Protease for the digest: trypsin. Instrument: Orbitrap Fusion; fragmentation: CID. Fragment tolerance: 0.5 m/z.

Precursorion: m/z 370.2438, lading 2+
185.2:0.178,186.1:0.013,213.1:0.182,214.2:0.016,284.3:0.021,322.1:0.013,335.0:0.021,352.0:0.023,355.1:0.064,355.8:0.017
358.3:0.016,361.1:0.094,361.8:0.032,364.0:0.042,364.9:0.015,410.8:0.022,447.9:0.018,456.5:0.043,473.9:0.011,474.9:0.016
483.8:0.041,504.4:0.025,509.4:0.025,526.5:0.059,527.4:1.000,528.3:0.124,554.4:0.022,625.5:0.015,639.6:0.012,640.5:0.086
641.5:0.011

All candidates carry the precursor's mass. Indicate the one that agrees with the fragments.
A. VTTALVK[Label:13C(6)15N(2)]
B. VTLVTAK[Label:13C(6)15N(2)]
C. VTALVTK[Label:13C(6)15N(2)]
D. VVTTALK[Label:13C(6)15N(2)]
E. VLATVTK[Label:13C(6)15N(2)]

E, sequence VLATVTK[Label:13C(6)15N(2)]. Count the b and y ions that match: 1 for A, 1 for B, 2 for C, 1 for D and 6 for E.

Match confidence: 0.98
Identified fragments: 355.1 (y3); 527.4 (y5); 640.5 (y6); 213.1 (b2); 284.3 (b3); 509.4 (y5-H2O); 185.2 (a2); 361.1 (prec-H2O^2); 528.3 (y5 iso1); 641.5 (y6 iso1)